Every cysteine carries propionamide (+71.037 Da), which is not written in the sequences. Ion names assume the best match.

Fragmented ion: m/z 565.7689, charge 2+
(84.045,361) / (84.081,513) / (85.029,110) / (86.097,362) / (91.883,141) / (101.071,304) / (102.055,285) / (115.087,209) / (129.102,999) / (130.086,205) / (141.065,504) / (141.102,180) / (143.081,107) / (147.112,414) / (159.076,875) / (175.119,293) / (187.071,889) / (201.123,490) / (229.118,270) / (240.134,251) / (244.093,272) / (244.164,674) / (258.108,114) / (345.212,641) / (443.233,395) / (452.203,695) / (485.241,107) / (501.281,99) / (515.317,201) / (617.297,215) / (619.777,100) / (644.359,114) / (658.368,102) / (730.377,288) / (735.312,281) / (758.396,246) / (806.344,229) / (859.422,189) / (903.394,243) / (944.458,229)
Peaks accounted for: [(147.112, "y1"), (244.164, "y2"), (345.212, "y3"), (515.317, "y5"), (644.359, "y6"), (758.396, "y7"), (944.458, "y9"), (187.071, "b2"), (244.093, "b3"), (129.102, "y1-H2O"), (130.086, "y1-NH3"), (159.076, "a2"), (84.045, "imm E-H2O"), (84.081, "imm K-NH3"), (102.055, "imm E")]
Peptide call: GEGENEAVTPK (99%)
Elemental formula: C46H75N13O20; Error: -1.7 ppm; Matched intensity: 52%; Cleavages seen: 8 of 10; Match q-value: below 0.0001; Protein match: Reticulon-1 (RTN1, Q16799); Location: 26-36; Species: Homo sapiens; Precursor neutral mass: 1129.523 Da; Order not shown by the fragments: G1-E2, A7-V8

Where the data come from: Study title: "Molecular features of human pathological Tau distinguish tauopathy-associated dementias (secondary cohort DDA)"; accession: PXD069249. Species sampled: Homo sapiens. Recorded for this sample: material: brain tissue, Brodmann area 39; extract: sarkosyl-insoluble fraction; clinical group: corticobasal degeneration. The enzyme used for digestion was trypsin. Tandem mass spectra were obtained on Q Exactive HF by means of HCD fragmentation.